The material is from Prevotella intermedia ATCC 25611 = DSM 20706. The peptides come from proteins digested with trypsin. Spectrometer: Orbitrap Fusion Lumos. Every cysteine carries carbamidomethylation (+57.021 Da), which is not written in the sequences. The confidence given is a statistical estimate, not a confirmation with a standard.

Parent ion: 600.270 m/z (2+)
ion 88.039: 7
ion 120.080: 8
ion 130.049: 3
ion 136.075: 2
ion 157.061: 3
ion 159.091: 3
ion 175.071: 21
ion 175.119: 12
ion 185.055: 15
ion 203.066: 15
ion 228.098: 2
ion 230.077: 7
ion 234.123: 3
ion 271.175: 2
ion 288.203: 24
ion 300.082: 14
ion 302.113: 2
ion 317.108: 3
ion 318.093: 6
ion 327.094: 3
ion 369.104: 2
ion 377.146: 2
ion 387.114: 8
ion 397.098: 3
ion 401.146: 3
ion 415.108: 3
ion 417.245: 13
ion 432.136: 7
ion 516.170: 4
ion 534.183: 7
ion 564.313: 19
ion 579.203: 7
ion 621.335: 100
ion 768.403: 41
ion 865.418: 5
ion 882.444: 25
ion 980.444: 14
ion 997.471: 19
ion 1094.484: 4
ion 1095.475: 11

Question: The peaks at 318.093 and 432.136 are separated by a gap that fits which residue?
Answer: The gap equals 114.043 and corresponds to asparagine (N), which has a residue mass of 114.043.

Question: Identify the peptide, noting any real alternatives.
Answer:
1. DSDNFGFELR, probability 0.99

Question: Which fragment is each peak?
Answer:
a1: 88.04
imm(F): 120.08
a2: 175.07
y1: 175.12
b2-H2O: 185.06
b2: 203.07
int(DN): 230.08
y2-NH3: 271.18
y2: 288.20
b3-H2O: 300.08
int(SDN): 317.11
b3: 318.09
int(DNF): 377.15
b4-NH3: 415.11
y3: 417.25
b4: 432.14
y4: 564.31
b5: 579.20
y5: 621.34
y6: 768.40
y7-NH3: 865.42
y7: 882.44
y8-NH3: 980.44
y8: 997.47